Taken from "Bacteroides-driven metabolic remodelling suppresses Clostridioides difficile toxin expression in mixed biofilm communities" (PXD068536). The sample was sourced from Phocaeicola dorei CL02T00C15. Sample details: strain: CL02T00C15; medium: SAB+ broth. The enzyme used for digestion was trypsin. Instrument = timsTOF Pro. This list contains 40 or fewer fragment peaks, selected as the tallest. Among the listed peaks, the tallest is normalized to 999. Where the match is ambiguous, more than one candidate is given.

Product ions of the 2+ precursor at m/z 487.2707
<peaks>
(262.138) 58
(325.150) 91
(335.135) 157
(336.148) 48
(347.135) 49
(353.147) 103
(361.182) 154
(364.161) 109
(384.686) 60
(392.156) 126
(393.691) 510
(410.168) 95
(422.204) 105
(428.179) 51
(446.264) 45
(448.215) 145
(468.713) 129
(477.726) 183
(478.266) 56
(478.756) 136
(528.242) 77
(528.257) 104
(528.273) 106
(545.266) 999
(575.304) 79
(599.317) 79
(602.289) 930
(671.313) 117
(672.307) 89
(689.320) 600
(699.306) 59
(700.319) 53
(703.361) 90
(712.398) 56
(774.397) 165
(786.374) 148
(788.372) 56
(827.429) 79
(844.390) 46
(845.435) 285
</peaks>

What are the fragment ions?
y2	262.138
y4	446.264
parent-18^2+	478.266
parent-17^2+	478.756
b5	528.273
y5	575.304
b6	599.317
y6	703.361
b7	712.398
y7	774.397
b8	827.429
y8	845.435

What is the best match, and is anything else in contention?
KAAQEALDK
Reliability: confident
Other contenders: -

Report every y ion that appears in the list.
y2, y4, y5, y6, y7 and y8.